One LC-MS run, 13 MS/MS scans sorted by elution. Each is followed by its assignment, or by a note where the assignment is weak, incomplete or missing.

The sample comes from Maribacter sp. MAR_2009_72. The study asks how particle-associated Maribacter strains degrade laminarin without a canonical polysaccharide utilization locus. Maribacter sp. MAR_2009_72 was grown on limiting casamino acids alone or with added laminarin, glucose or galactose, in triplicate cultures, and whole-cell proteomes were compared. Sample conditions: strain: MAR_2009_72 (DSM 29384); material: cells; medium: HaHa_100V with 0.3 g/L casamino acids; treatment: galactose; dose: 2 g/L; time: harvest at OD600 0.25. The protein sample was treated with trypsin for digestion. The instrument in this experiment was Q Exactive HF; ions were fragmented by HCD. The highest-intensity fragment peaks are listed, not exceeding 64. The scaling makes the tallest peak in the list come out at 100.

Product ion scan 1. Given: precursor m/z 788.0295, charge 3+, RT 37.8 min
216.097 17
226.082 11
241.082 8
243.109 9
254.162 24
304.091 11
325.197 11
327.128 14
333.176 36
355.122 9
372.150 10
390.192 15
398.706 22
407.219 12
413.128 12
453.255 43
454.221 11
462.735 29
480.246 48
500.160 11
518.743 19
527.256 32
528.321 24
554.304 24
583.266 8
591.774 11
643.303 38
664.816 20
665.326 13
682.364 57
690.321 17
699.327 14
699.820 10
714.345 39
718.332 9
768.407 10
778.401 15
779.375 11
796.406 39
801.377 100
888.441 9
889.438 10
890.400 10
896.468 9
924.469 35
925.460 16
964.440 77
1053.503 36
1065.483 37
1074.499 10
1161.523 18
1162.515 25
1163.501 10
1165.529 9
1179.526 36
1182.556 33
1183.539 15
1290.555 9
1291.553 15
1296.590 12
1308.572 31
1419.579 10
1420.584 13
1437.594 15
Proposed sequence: RPAQTQNQEENTYSAYFGEK as its M+1 isotope [high]
Modifications: none; Monoisotopic mass: 2360.0669 Da; Precursor neutral mass: 2361.067 Da (M+1 peak)
Interpreted peaks:
216.097 17 NT internal
226.082 11 none
241.082 8 none
243.109 9 QN internal
254.162 24 b2
304.091 11 none
325.197 11 b3
327.128 14 none
333.176 36 y3
355.122 9 none
372.150 10 NQE internal
390.192 15 b7-NH3²⁺
398.706 22 b7²⁺
407.219 12 none
413.128 12 none
453.255 43 b4
454.221 11 b8-NH3²⁺
462.735 29 b8²⁺
480.246 48 y4
500.160 11 none
518.743 19 b9-NH3²⁺
527.256 32 b9²⁺
528.321 24 none
554.304 24 b5
583.266 8 b10-NH3²⁺
591.774 11 b10²⁺
643.303 38 y5
664.816 20 none
665.326 13 b6-NH3
682.364 57 b6
690.321 17 b12-H2O²⁺
699.327 14 b12²⁺
699.820 10 none
714.345 39 y6
718.332 9 none
768.407 10 a7
778.401 15 b7-H2O
779.375 11 b7-NH3
796.406 39 b7
801.377 100 y7
888.441 9 none
889.438 10 none
890.400 10 none
896.468 9 a8
924.469 35 b8
925.460 16 none
964.440 77 y8
1053.503 36 b9
1065.483 37 y9
1074.499 10 none
1161.523 18 y10-H2O
1162.515 25 y10-NH3
1163.501 10 none
1165.529 9 b10-NH3
1179.526 36 y10
1182.556 33 b10
1183.539 15 none
1290.555 9 y11-H2O
1291.553 15 y11-NH3
1296.590 12 b11
1308.572 31 y11
1419.579 10 none
1420.584 13 y12-NH3
1437.594 15 y12

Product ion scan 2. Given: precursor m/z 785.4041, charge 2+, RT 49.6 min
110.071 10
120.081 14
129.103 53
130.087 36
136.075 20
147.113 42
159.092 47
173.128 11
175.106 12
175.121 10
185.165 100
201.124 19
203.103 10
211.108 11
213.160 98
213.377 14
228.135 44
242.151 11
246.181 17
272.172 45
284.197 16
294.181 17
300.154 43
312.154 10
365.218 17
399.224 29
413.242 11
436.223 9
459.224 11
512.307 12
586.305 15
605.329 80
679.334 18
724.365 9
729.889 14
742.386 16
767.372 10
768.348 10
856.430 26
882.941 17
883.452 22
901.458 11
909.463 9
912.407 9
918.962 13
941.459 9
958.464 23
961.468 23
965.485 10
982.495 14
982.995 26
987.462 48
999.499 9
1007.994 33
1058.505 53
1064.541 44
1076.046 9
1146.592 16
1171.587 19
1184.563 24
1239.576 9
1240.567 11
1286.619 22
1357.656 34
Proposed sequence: VLADLAMNHPE(me)AFK [fairly high]
Modifications: methylation on E11; Monoisotopic mass: 1568.8021 Da; Protein match: Large ribosomal subunit protein bL20 (rplT, A0A223V0H8); Protein positions: 94-107; Precursor neutral mass: 1568.794 Da
Interpreted peaks:
110.071 10 Imm-H
120.081 14 Imm-F
129.103 53 y1-H2O
130.087 36 y1-NH3
136.075 20 none
147.113 42 y1
159.092 47 none
173.128 11 none
175.106 12 none
175.121 10 none
185.165 100 a2
201.124 19 none
203.103 10 none
211.108 11 none
213.160 98 b2
213.377 14 none
228.135 44 none
242.151 11 none
246.181 17 none
272.172 45 none
284.197 16 b3
294.181 17 y2
300.154 43 LAD internal
312.154 10 PE(me)A internal
365.218 17 y3
399.224 29 b4
413.242 11 LADL internal
436.223 9 none
459.224 11 PE(me)AF internal
512.307 12 b5
586.305 15 y10²⁺
605.329 80 y5
679.334 18 y12²⁺
724.365 9 none
729.889 14 none
742.386 16 y6
767.372 10 none
768.348 10 none
856.430 26 y7
882.941 17 none
883.452 22 none
901.458 11 none
909.463 9 none
912.407 9 none
918.962 13 none
941.459 9 none
958.464 23 none
961.468 23 none
965.485 10 b9
982.495 14 none
982.995 26 none
987.462 48 y8
999.499 9 none
1007.994 33 none
1058.505 53 y9
1064.541 44 none
1076.046 9 none
1146.592 16 none
1171.587 19 y10
1184.563 24 none
1239.576 9 none
1240.567 11 none
1286.619 22 y11
1357.656 34 y12

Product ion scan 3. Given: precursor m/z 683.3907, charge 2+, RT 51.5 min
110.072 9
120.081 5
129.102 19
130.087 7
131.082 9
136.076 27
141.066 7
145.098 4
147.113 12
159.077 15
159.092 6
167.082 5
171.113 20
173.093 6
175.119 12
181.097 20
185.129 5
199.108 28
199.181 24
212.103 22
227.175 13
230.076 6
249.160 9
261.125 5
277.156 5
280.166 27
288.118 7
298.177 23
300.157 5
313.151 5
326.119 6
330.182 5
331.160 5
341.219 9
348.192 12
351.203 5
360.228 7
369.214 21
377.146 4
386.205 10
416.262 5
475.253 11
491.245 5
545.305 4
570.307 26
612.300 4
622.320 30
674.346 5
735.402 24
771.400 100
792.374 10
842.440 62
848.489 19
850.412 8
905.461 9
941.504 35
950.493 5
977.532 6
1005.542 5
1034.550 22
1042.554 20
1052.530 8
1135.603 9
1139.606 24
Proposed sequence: LLPTVAPQ(deam)EALGR [high]
Modifications: deamidation on Q8; Monoisotopic mass: 1364.7664 Da; Precursor neutral mass: 1364.767 Da
Interpreted peaks:
110.072 9 none
120.081 5 none
129.102 19 none
130.087 7 none
131.082 9 none
136.076 27 none
141.066 7 none
145.098 4 none
147.113 12 none
159.077 15 none
159.092 6 none
167.082 5 none
171.113 20 none
173.093 6 none
175.119 12 y1
181.097 20 none
185.129 5 none
199.108 28 none
199.181 24 a2
212.103 22 none
227.175 13 b2
230.076 6 none
249.160 9 none
261.125 5 none
277.156 5 none
280.166 27 PTV-H2O internal
288.118 7 none
298.177 23 PTV internal
300.157 5 none
313.151 5 none
326.119 6 none
330.182 5 none
331.160 5 none
341.219 9 none
348.192 12 none
351.203 5 none
360.228 7 none
369.214 21 PTVA internal
377.146 4 none
386.205 10 y7²⁺
416.262 5 y4
475.253 11 none
491.245 5 none
545.305 4 y5
570.307 26 y11²⁺
612.300 4 none
622.320 30 none
674.346 5 y6
735.402 24 none
771.400 100 y7
792.374 10 none
842.440 62 y8
848.489 19 none
850.412 8 none
905.461 9 none
941.504 35 y9
950.493 5 none
977.532 6 none
1005.542 5 none
1034.550 22 none
1042.554 20 y10
1052.530 8 none
1135.603 9 none
1139.606 24 y11

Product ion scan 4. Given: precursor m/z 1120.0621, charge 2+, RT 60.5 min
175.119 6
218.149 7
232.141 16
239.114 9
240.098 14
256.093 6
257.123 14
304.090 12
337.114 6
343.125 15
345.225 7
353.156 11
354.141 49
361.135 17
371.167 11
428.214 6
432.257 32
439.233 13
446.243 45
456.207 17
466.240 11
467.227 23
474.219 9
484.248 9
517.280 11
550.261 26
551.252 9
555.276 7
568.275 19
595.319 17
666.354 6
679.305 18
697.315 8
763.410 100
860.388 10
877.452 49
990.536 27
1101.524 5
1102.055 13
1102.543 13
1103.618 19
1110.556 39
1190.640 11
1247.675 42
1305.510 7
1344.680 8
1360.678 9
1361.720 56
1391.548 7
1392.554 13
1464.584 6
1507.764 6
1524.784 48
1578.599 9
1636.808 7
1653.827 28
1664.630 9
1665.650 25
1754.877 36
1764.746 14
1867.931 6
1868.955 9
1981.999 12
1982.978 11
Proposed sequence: QQNLTEYNGSLLNPAYSLGR as its M+1 isotope [high]
Modifications: none; Monoisotopic mass: 2237.1077 Da; Precursor neutral mass: 2238.110 Da (M+1 peak)
Interpreted peaks:
175.119 6 y1
218.149 7 none
232.141 16 y2
239.114 9 b2-H2O
240.098 14 b2-NH3
256.093 6 none
257.123 14 b2
304.090 12 none
337.114 6 none
343.125 15 none
345.225 7 y3
353.156 11 b3-H2O
354.141 49 b3-NH3
361.135 17 none
371.167 11 b3
428.214 6 none
432.257 32 y4
439.233 13 none
446.243 45 none
456.207 17 none
466.240 11 b4-H2O
467.227 23 b4-NH3
474.219 9 none
484.248 9 b4
517.280 11 none
550.261 26 none
551.252 9 none
555.276 7 none
568.275 19 b5-NH3
595.319 17 y5
666.354 6 y6
679.305 18 none
697.315 8 b6-NH3
763.410 100 y7
860.388 10 b7-NH3
877.452 49 y8
990.536 27 y9
1101.524 5 none
1102.055 13 none
1102.543 13 none
1103.618 19 y10
1110.556 39 prec-H2O²⁺
1190.640 11 y11
1247.675 42 y12
1305.510 7 none
1344.680 8 y13-NH3
1360.678 9 none
1361.720 56 y13
1391.548 7 none
1392.554 13 none
1464.584 6 none
1507.764 6 y14-NH3
1524.784 48 y14
1578.599 9 none
1636.808 7 y15-NH3
1653.827 28 y15
1664.630 9 none
1665.650 25 none
1754.877 36 y16
1764.746 14 none
1867.931 6 none
1868.955 9 none
1981.999 12 y18
1982.978 11 none

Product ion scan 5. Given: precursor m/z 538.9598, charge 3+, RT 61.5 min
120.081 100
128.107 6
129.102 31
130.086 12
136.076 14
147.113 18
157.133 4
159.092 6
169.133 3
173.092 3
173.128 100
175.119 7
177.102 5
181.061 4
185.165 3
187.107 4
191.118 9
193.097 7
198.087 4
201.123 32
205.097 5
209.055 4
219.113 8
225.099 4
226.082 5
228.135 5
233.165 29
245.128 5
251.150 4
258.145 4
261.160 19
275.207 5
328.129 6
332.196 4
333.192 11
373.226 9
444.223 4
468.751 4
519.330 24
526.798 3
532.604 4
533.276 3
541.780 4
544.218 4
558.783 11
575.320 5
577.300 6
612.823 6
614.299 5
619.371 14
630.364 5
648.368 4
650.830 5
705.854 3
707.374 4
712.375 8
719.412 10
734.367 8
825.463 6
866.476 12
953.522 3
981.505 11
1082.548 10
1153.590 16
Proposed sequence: TVLFATDFAEPFKK as its M+1 isotope [high]
Modifications: none; Monoisotopic mass: 1612.8501 Da; Precursor neutral mass: 1613.858 Da (M+1 peak)
Interpreted peaks:
120.081 100 Imm-F
128.107 6 none
129.102 31 y1-H2O
130.086 12 y1-NH3
136.076 14 none
147.113 18 y1
157.133 4 none
159.092 6 none
169.133 3 none
173.092 3 AT internal
173.128 100 a2
175.119 7 none
177.102 5 none
181.061 4 none
185.165 3 none
187.107 4 none
191.118 9 FA-CO internal
193.097 7 none
198.087 4 none
201.123 32 b2
205.097 5 none
209.055 4 none
219.113 8 FA internal
225.099 4 none
226.082 5 none
228.135 5 none
233.165 29 LF-CO internal
245.128 5 PF internal
251.150 4 none
258.145 4 none
261.160 19 LF internal
275.207 5 y2
328.129 6 none
332.196 4 LFA internal
333.192 11 none
373.226 9 PFK internal
444.223 4 none
468.751 4 none
519.330 24 y4
526.798 3 none
532.604 4 none
533.276 3 none
541.780 4 y9²⁺
544.218 4 none
558.783 11 none
575.320 5 none
577.300 6 y10²⁺
612.823 6 none
614.299 5 none
619.371 14 none
630.364 5 y5-H2O
648.368 4 y5
650.830 5 y11²⁺
705.854 3 none
707.374 4 y12²⁺
712.375 8 none
719.412 10 y6
734.367 8 none
825.463 6 none
866.476 12 y7
953.522 3 none
981.505 11 y8
1082.548 10 y9
1153.590 16 y10

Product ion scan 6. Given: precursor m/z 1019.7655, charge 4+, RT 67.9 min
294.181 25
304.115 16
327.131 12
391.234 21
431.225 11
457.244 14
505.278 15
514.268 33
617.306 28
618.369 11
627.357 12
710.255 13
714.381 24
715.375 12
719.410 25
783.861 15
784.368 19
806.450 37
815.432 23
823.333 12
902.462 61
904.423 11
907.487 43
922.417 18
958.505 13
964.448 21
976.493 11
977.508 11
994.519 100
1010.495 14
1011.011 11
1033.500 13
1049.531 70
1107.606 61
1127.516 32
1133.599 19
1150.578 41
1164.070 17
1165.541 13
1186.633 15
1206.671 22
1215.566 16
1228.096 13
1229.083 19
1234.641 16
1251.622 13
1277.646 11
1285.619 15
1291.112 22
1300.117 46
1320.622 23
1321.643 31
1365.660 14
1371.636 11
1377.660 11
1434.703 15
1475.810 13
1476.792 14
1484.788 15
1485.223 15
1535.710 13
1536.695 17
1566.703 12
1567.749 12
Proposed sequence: no peptide assigned
Precursor neutral mass: 4075.033 Da

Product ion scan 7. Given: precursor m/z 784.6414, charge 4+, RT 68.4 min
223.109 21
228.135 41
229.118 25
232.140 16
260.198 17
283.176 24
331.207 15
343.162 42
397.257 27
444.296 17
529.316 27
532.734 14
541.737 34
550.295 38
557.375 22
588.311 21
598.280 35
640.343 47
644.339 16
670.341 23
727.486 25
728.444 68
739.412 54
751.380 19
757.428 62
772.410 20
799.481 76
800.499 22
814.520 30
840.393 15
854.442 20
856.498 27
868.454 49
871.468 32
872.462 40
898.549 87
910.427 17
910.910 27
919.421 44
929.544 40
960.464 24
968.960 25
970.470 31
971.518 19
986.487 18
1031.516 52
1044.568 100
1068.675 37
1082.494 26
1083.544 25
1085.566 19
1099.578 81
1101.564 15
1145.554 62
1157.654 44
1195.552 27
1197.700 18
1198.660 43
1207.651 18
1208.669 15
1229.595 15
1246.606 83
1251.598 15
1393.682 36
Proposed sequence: INDPGKFVIDVVGTDGNFTNYEVNEHLK as its M+1 isotope [high]
Modifications: none; Monoisotopic mass: 3133.5356 Da; Precursor neutral mass: 3134.536 Da (M+1 peak)
Interpreted peaks:
223.109 21 none
228.135 41 b2
229.118 25 ID internal
232.140 16 none
260.198 17 y2
283.176 24 PGK internal
331.207 15 none
343.162 42 b3
397.257 27 y3
444.296 17 none
529.316 27 PGKFV internal
532.734 14 none
541.737 34 none
550.295 38 b10²⁺
557.375 22 none
588.311 21 none
598.280 35 none
640.343 47 y5
644.339 16 none
670.341 23 none
727.486 25 none
728.444 68 none
739.412 54 y6
751.380 19 none
757.428 62 none
772.410 20 none
799.481 76 none
800.499 22 none
814.520 30 none
840.393 15 y14²⁺
854.442 20 b8-NH3
856.498 27 none
868.454 49 y7
871.468 32 b8
872.462 40 none
898.549 87 none
910.427 17 y16-H2O²⁺
910.910 27 y16-NH3²⁺
919.421 44 y16²⁺
929.544 40 none
960.464 24 none
968.960 25 y17²⁺
970.470 31 none
971.518 19 none
986.487 18 b19-H2O²⁺
1031.516 52 y8
1044.568 100 none
1068.675 37 none
1082.494 26 none
1083.544 25 none
1085.566 19 none
1099.578 81 b10
1101.564 15 none
1145.554 62 y9
1157.654 44 none
1195.552 27 none
1197.700 18 none
1198.660 43 b11
1207.651 18 none
1208.669 15 none
1229.595 15 y10-NH3
1246.606 83 y10
1251.598 15 none
1393.682 36 y11

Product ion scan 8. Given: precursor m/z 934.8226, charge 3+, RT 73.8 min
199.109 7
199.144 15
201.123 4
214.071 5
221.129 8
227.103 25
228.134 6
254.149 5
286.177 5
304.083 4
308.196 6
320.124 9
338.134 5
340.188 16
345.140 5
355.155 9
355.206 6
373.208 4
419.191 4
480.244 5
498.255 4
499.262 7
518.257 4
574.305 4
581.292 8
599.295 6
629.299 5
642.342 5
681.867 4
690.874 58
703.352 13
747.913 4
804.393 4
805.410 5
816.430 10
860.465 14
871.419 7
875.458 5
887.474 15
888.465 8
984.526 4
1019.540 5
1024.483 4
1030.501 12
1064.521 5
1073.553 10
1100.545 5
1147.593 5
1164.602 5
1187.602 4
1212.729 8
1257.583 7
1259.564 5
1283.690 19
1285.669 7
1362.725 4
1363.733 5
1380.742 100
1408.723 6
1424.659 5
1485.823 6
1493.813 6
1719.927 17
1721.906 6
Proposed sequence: VVSSYSSLTGTPELPPLWALGFHQSK as its M+1 isotope [fairly high]
Modifications: none; Monoisotopic mass: 2800.4436 Da; Precursor neutral mass: 2801.446 Da (M+1 peak)
Interpreted peaks:
199.109 7 TP internal
199.144 15 b2
201.123 4 SL internal
214.071 5 none
221.129 8 none
227.103 25 PE internal
228.134 6 none
254.149 5 none
286.177 5 b3
304.083 4 none
308.196 6 LPP internal
320.124 9 SSY-H2O internal
338.134 5 SSY internal
340.188 16 PEL internal
345.140 5 none
355.155 9 none
355.206 6 none
373.208 4 b4
419.191 4 none
480.244 5 none
498.255 4 none
499.262 7 y4
518.257 4 b5-H2O
574.305 4 none
581.292 8 none
599.295 6 none
629.299 5 y5-NH3
642.342 5 y11²⁺
681.867 4 y12-H2O²⁺
690.874 58 y12²⁺
703.352 13 y6
747.913 4 none
804.393 4 none
805.410 5 b8-H2O
816.430 10 y7
860.465 14 y15²⁺
871.419 7 none
875.458 5 none
887.474 15 y8
888.465 8 none
984.526 4 none
1019.540 5 none
1024.483 4 none
1030.501 12 none
1064.521 5 b11-H2O
1073.553 10 y9
1100.545 5 none
1147.593 5 none
1164.602 5 none
1187.602 4 none
1212.729 8 none
1257.583 7 none
1259.564 5 none
1283.690 19 y11
1285.669 7 none
1362.725 4 y12-H2O
1363.733 5 y12-H2O isotope
1380.742 100 y12
1408.723 6 none
1424.659 5 none
1485.823 6 none
1493.813 6 y13
1719.927 17 y15
1721.906 6 none

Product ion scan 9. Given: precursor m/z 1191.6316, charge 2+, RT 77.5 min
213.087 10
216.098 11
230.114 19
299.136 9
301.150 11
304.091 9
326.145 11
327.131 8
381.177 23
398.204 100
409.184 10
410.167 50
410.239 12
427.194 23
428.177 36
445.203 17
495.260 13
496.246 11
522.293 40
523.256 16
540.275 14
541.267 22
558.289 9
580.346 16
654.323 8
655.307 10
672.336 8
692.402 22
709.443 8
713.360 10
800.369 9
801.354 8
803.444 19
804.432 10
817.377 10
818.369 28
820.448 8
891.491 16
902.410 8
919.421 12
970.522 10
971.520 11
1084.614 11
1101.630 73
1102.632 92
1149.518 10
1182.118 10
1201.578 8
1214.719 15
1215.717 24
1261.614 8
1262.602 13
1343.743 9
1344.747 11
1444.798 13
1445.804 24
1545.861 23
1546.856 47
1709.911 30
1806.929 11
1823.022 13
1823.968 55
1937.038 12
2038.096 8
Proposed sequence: QTNTINYTTELPLAQGIKFDL as its M+2 isotope [medium] / QTNTINYTTELPLAQGIKFDI as its M+2 isotope [very low]
The I/L forms fit the peaks equally well.
Precursor neutral mass: 2381.249 Da (M+2 peak)
Interpreted peaks, assuming the first:
213.087 10 b2-NH3
216.098 11 TN internal
230.114 19 b2
299.136 9 none
301.150 11 none
304.091 9 none
326.145 11 b3-H2O
327.131 8 b3-NH3
381.177 23 none
398.204 100 none
409.184 10 none
410.167 50 none
410.239 12 PLAQ internal
427.194 23 b4-H2O
428.177 36 b4-NH3
445.203 17 b4
495.260 13 none
496.246 11 none
522.293 40 y4
523.256 16 none
540.275 14 b5-H2O
541.267 22 b5-NH3
558.289 9 b5
580.346 16 PLAQGI internal
654.323 8 b6-H2O
655.307 10 b6-NH3
672.336 8 b6
692.402 22 y6
709.443 8 none
713.360 10 none
800.369 9 none
801.354 8 none
803.444 19 y7-NH3
804.432 10 none
817.377 10 b7-H2O
818.369 28 b7-NH3
820.448 8 y7
891.491 16 y8
902.410 8 none
919.421 12 b8-NH3
970.522 10 none
971.520 11 none
1084.614 11 y10-NH3
1101.630 73 y10
1102.632 92 y10 isotope
1149.518 10 b10-NH3
1182.118 10 prec-NH3²⁺
1201.578 8 none
1214.719 15 y11
1215.717 24 y11 isotope
1261.614 8 b11-H2O
1262.602 13 b11-NH3
1343.743 9 y12
1344.747 11 y12 isotope
1444.798 13 y13
1445.804 24 y13 isotope
1545.861 23 y14
1546.856 47 y14 isotope
1709.911 30 none
1806.929 11 none
1823.022 13 none
1823.968 55 none
1937.038 12 none
2038.096 8 none

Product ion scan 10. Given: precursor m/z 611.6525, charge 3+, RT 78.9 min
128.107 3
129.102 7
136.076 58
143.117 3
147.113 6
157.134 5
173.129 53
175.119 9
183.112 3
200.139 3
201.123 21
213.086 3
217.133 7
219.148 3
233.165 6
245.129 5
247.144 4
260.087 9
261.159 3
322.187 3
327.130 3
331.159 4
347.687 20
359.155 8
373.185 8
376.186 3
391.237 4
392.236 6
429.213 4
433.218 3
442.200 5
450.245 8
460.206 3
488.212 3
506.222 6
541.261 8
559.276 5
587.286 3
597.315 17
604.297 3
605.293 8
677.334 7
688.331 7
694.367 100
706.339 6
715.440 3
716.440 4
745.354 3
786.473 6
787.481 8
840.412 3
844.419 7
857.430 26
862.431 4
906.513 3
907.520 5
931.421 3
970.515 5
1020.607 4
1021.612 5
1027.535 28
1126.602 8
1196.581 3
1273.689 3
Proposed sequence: TVSGDVFVGLYPFQFR as its M+1 isotope [high]
Modifications: none; Monoisotopic mass: 1830.9305 Da; Protein match: argininosuccinate synthase (SAMN05192540_0694, A0A1H4K0Z5); Protein positions: 329-344; Precursor neutral mass: 1831.936 Da (M+1 peak)
Interpreted peaks:
128.107 3 none
129.102 7 none
136.076 58 Imm-Y
143.117 3 none
147.113 6 none
157.134 5 none
173.129 53 a2
175.119 9 y1
183.112 3 b2-H2O
200.139 3 none
201.123 21 b2
213.086 3 none
217.133 7 PF-CO internal
219.148 3 VF-CO internal
233.165 6 none
245.129 5 PF internal
247.144 4 VF internal
260.087 9 SGD internal
261.159 3 none
322.187 3 y2
327.130 3 none
331.159 4 none
347.687 20 y5²⁺
359.155 8 VSGD internal
373.185 8 PFQ internal
376.186 3 none
391.237 4 none
392.236 6 none
429.213 4 none
433.218 3 y3-NH3
442.200 5 none
450.245 8 y3
460.206 3 b5
488.212 3 none
506.222 6 none
541.261 8 b6-H2O
559.276 5 b6
587.286 3 none
597.315 17 y4
604.297 3 none
605.293 8 none
677.334 7 y5-NH3
688.331 7 b7-H2O
694.367 100 y5
706.339 6 b7
715.440 3 none
716.440 4 none
745.354 3 none
786.473 6 none
787.481 8 none
840.412 3 none
844.419 7 b9-H2O
857.430 26 y6
862.431 4 b9
906.513 3 none
907.520 5 none
931.421 3 none
970.515 5 y7
1020.607 4 none
1021.612 5 none
1027.535 28 y8
1126.602 8 y9
1196.581 3 none
1273.689 3 none

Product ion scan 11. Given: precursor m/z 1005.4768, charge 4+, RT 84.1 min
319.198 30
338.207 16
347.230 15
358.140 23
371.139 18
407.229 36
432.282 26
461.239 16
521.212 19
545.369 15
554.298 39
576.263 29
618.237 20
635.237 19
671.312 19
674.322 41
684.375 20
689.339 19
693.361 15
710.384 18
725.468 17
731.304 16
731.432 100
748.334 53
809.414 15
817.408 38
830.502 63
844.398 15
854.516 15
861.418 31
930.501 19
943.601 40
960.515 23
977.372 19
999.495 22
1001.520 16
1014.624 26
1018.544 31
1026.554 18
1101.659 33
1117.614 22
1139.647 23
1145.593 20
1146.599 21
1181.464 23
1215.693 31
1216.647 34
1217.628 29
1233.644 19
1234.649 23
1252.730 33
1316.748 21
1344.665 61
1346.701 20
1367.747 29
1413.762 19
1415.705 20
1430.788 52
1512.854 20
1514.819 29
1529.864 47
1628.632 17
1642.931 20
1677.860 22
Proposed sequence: EMQQTGGGGMFGMGQMPEMYNLIVNTNSALVGEILATK as its M+1 isotope [medium] / EMQQTGGGGMFGMGQMPEMYN(deam)LIVNTNSALVGEILATK [very low]
Deamidation and a 13C precursor both add about 1 Da.
Precursor neutral mass: 4017.878 Da (M+1 peak)
Interpreted peaks, assuming the first:
319.198 30 y3
338.207 16 none
347.230 15 none
358.140 23 none
371.139 18 b3-H2O
407.229 36 none
432.282 26 y4
461.239 16 none
521.212 19 PEMY internal
545.369 15 y5
554.298 39 none
576.263 29 none
618.237 20 none
635.237 19 none
671.312 19 none
674.322 41 none
684.375 20 none
689.339 19 none
693.361 15 none
710.384 18 none
725.468 17 none
731.304 16 none
731.432 100 y7
748.334 53 PEMYNL internal
809.414 15 none
817.408 38 none
830.502 63 y8
844.398 15 none
854.516 15 none
861.418 31 none
930.501 19 none
943.601 40 y9
960.515 23 none
977.372 19 b10
999.495 22 none
1001.520 16 none
1014.624 26 y10
1018.544 31 none
1026.554 18 none
1101.659 33 y11
1117.614 22 none
1139.647 23 none
1145.593 20 none
1146.599 21 none
1181.464 23 b12
1215.693 31 y12
1216.647 34 none
1217.628 29 none
1233.644 19 none
1234.649 23 none
1252.730 33 none
1316.748 21 y13
1344.665 61 none
1346.701 20 none
1367.747 29 none
1413.762 19 y14-NH3
1415.705 20 none
1430.788 52 y14
1512.854 20 y15-NH3
1514.819 29 none
1529.864 47 y15
1628.632 17 b16
1642.931 20 y16
1677.860 22 none

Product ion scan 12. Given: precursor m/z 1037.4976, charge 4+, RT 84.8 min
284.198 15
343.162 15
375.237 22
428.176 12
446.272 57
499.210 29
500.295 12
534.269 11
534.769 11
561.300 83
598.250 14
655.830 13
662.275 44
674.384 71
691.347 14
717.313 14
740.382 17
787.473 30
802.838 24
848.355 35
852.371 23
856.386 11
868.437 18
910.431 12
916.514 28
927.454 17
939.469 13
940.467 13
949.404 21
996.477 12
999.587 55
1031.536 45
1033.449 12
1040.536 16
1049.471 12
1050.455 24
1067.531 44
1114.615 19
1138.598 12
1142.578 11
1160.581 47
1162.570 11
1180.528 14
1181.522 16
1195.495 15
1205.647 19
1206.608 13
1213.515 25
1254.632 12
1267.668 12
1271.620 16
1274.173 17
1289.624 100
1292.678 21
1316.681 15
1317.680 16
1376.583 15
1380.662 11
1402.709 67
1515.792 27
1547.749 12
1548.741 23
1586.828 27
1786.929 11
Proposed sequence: DPSQAYWTTYYNNVINDLNSAQALIEEDEILDAVTR as its M+2 isotope [fairly high]
Modifications: none; Monoisotopic mass: 4143.9549 Da; Precursor neutral mass: 4145.961 Da (M+2 peak)
Interpreted peaks:
284.198 15 none
343.162 15 IND internal
375.237 22 y3
428.176 12 b4
446.272 57 y4
499.210 29 b5
500.295 12 none
534.269 11 none
534.769 11 none
561.300 83 y5
598.250 14 none
655.830 13 none
662.275 44 b6
674.384 71 y6
691.347 14 none
717.313 14 none
740.382 17 none
787.473 30 y7
802.838 24 none
848.355 35 b7
852.371 23 none
856.386 11 none
868.437 18 none
910.431 12 none
916.514 28 y8
927.454 17 none
939.469 13 none
940.467 13 none
949.404 21 b8
996.477 12 none
999.587 55 none
1031.536 45 y9
1033.449 12 none
1040.536 16 none
1049.471 12 none
1050.455 24 b9
1067.531 44 none
1114.615 19 none
1138.598 12 none
1142.578 11 y10-H2O
1160.581 47 y10
1162.570 11 none
1180.528 14 none
1181.522 16 none
1195.495 15 b10-H2O
1205.647 19 none
1206.608 13 none
1213.515 25 b10
1254.632 12 none
1267.668 12 none
1271.620 16 y11-H2O
1274.173 17 none
1289.624 100 y11
1292.678 21 none
1316.681 15 none
1317.680 16 none
1376.583 15 b11
1380.662 11 none
1402.709 67 y12
1515.792 27 y13
1547.749 12 none
1548.741 23 none
1586.828 27 y14
1786.929 11 none

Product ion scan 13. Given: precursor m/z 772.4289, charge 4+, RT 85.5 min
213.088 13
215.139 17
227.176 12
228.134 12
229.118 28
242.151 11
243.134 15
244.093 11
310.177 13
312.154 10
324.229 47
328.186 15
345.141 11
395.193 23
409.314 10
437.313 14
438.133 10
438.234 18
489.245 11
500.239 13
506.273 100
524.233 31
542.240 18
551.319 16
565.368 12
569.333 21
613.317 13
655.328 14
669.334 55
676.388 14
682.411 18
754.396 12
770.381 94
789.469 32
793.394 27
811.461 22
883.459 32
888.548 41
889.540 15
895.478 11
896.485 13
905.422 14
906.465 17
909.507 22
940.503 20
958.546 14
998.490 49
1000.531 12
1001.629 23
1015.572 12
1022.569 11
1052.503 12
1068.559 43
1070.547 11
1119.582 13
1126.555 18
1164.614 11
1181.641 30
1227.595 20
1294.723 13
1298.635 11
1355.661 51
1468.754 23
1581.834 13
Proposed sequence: EVVAGLLEEQIIPIILGATQDITYPAYR as its M+1 isotope [high]
Modifications: none; Monoisotopic mass: 3084.6747 Da; Precursor neutral mass: 3085.686 Da (M+1 peak)
Interpreted peaks:
213.088 13 none
215.139 17 IT internal
227.176 12 LL internal
228.134 12 VAG internal
229.118 28 b2
242.151 11 QI internal
243.134 15 LE internal
244.093 11 QD internal
310.177 13 b3-H2O
312.154 10 none
324.229 47 IIP internal
328.186 15 b3
345.141 11 TQD internal
395.193 23 none
409.314 10 none
437.313 14 IIPI internal
438.133 10 none
438.234 18 b5-H2O
489.245 11 y4-NH3
500.239 13 none
506.273 100 y4
524.233 31 none
542.240 18 none
551.319 16 b6-H2O
565.368 12 PIILGA internal
569.333 21 b6
613.317 13 none
655.328 14 none
669.334 55 y5
676.388 14 none
682.411 18 b7
754.396 12 none
770.381 94 y6
789.469 32 none
793.394 27 none
811.461 22 b8
883.459 32 y7
888.548 41 none
889.540 15 none
895.478 11 none
896.485 13 y16²⁺
905.422 14 none
906.465 17 none
909.507 22 none
940.503 20 b9
958.546 14 none
998.490 49 y8
1000.531 12 none
1001.629 23 none
1015.572 12 none
1022.569 11 none
1052.503 12 none
1068.559 43 b10
1070.547 11 none
1119.582 13 none
1126.555 18 y9
1164.614 11 b11-NH3
1181.641 30 b11
1227.595 20 y10
1294.723 13 b12
1298.635 11 y11
1355.661 51 y12
1468.754 23 y13
1581.834 13 y14